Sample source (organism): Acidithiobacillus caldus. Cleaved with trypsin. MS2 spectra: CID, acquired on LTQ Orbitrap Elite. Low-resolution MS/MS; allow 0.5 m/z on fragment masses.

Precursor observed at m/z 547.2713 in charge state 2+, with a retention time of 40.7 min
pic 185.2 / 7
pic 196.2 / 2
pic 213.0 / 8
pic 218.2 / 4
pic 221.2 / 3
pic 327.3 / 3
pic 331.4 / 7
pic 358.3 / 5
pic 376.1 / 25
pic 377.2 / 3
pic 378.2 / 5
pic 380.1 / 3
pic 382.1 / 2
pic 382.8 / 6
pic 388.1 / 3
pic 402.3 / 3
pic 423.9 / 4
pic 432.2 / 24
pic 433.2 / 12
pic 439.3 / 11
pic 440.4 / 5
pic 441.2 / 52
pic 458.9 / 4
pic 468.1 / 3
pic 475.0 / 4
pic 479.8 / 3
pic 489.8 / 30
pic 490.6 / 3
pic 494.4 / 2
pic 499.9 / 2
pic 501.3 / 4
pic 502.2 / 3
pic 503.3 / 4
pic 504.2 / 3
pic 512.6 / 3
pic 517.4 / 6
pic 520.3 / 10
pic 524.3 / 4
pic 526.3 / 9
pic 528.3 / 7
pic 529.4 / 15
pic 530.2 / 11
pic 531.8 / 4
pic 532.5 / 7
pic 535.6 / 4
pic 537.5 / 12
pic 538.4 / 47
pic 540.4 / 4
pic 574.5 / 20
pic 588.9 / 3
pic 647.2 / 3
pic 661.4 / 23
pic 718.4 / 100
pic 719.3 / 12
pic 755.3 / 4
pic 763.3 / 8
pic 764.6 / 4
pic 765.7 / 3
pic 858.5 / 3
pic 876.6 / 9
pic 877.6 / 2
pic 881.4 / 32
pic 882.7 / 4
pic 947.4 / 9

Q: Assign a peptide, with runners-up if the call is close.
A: DPYGSGWIAK, 0.99

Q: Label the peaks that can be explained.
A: b2 213.0; y2 218.2; b3 376.1; b3 iso1 377.2; y8-H2O 2+ 432.2; b4 433.2; y8 2+ 441.2; y9 2+ 489.8; y4 517.4; b5 520.3; p-H2O 2+ 538.4; y5 574.5; y6 661.4; y7 718.4; y7 iso1 719.3; b7 763.3; y8 881.4; b9 947.4

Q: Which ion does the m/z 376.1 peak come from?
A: Assignment for m/z 376.1: b3, i.e. the first 3 residues (DPY), charge 1+.

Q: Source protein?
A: Glycine cleavage system H protein (gcvH, A0A1E7YWM3), residues 88 to 97.

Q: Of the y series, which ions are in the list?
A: y2, y4, y5, y6, y7, y8 and y9.